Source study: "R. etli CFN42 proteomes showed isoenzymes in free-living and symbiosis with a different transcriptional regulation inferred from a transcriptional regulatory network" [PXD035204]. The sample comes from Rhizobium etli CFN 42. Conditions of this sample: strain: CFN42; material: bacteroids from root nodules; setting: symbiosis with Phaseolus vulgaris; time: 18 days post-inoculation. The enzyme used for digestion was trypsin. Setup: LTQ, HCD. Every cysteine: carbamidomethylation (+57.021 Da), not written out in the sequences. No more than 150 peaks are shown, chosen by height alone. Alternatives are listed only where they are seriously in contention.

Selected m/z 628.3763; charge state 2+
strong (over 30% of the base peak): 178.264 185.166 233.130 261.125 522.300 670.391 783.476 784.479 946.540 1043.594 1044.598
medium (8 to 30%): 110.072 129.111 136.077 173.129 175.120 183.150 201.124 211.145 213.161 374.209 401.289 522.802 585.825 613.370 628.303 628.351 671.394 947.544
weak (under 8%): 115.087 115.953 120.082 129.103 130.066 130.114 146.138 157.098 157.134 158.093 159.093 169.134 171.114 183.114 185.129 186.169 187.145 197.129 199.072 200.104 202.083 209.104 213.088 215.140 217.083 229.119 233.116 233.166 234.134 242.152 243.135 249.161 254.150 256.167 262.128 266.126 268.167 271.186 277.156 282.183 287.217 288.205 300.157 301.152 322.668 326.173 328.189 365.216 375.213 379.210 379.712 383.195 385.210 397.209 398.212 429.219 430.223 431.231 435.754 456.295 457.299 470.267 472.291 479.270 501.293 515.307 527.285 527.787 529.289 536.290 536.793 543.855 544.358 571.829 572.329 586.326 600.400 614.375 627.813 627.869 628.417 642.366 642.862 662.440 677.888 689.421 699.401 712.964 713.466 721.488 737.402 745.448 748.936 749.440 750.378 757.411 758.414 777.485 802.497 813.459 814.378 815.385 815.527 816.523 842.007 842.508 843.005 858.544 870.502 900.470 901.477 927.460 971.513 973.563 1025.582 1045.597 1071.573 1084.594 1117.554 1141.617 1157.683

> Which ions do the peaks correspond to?
175.120 y1 +R
288.205 y2 +L
401.289 y3 +L
613.370 y5 +PD
670.391 y6 +G
783.476 y7 +L
946.540 y8 +Y
1043.594 y9 +P
522.300 y9^2
213.161 b2 +IV
158.093 y1-NH3
1025.582 y9-H2O
185.166 a2
169.134 internal-VP-CO
171.114 internal-LG
197.129 internal-VP
201.124 internal-DL-CO
213.088 internal-PD
229.119 internal-DL
233.130 internal-PY-CO
249.161 internal-YL-CO
261.125 internal-PY
268.167 internal-LGP
277.156 internal-YL
326.173 internal-PDL
374.209 internal-PYL
383.195 internal-LGPD
431.231 internal-PYLG
136.077 Y immonium
186.169 a2 isotope
234.134 internal-PY-CO isotope
262.128 internal-PY isotope
375.213 internal-PYL isotope
522.802 y9^2 isotope
614.375 y5 isotope
671.394 y6 isotope
784.479 y7 isotope
947.544 y8 isotope
1044.598 y9 isotope
1045.597 y9 2nd isotope

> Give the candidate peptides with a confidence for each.
- IVPYLGPDLLR	firm

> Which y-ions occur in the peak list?
y1, y2, y3, y5, y6, y7, y8 and y9.

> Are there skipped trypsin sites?
Zero.

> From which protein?
Hypothetical conserved protein (RHE_PD00232, Q8KLC1), residues 34 to 44.